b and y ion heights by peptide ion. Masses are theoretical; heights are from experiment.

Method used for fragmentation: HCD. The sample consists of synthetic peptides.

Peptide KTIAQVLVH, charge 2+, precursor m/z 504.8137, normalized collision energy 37
m/z 156.077; height 100; annotation y1
m/z 230.150; height 5; annotation b2
m/z 255.145; height 24; annotation y2
m/z 343.234; height 2; annotation b3
m/z 368.229; height 10; annotation y3
m/z 467.298; height 6; annotation y4
m/z 542.330; height 4; annotation b5
m/z 595.356; height 3; annotation y5
m/z 641.398; height 10; annotation b6
m/z 666.393; height 9; annotation y6
m/z 754.482; height 4; annotation b7
m/z 779.477; height 6; annotation y7
m/z 880.525; height 5; annotation y8

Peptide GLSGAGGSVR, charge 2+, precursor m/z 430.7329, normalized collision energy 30
m/z 171.113; height 33; annotation b2
m/z 175.119; height 14; annotation y1
m/z 258.145; height 10; annotation b3
m/z 273.653; height 7; annotation y6 2+
m/z 345.680; height 4; annotation y8 2+
m/z 361.219; height 3; annotation y3
m/z 386.203; height 3; annotation b5
m/z 418.241; height 15; annotation y4
m/z 475.262; height 80; annotation y5
m/z 546.299; height 33; annotation y6
m/z 603.321; height 51; annotation y7
m/z 690.353; height 100; annotation y8

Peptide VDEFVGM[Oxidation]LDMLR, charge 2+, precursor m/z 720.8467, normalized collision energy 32
m/z 175.119; height 16; annotation y1
m/z 215.103; height 53; annotation b2
m/z 288.203; height 6; annotation y2
m/z 344.145; height 57; annotation b3
m/z 419.243; height 19; annotation y3
m/z 475.744; height 4; annotation y8 2+
m/z 491.214; height 26; annotation b4
m/z 534.270; height 15; annotation y4
m/z 549.278; height 2; annotation y9 2+
m/z 590.282; height 2; annotation b5
m/z 647.354; height 18; annotation y5
m/z 794.390; height 9; annotation y6
m/z 851.411; height 100; annotation y7
m/z 950.480; height 40; annotation y8
m/z 1097.548; height 15; annotation y9
m/z 1226.591; height 6; annotation y10
m/z 1341.618; height 5; annotation y11

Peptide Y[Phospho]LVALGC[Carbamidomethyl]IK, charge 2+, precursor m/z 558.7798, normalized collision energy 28
m/z 147.113; height 3; annotation y1
m/z 260.197; height 4; annotation y2
m/z 357.121; height 49; annotation b2
m/z 380.723; height 1; annotation y7 2+
m/z 420.228; height 4; annotation y3
m/z 456.189; height 25; annotation b3
m/z 477.249; height 46; annotation y4
m/z 527.227; height 11; annotation b4
m/z 590.333; height 41; annotation y5
m/z 640.311; height 2; annotation b5
m/z 661.370; height 100; annotation y6
m/z 760.439; height 60; annotation y7
m/z 873.523; height 3; annotation y8

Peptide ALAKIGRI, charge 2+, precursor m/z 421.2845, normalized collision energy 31
m/z 132.102; height 5; annotation y1
m/z 185.128; height 36; annotation b2
m/z 256.166; height 3; annotation b3
m/z 293.705; height 17; annotation y5 2+
m/z 329.224; height 27; annotation y6 2+
m/z 345.224; height 31; annotation y3
m/z 385.766; height 16; annotation y7 2+
m/z 458.309; height 65; annotation y4
m/z 497.345; height 3; annotation b5
m/z 586.404; height 44; annotation y5
m/z 657.441; height 100; annotation y6
m/z 770.525; height 5; annotation y7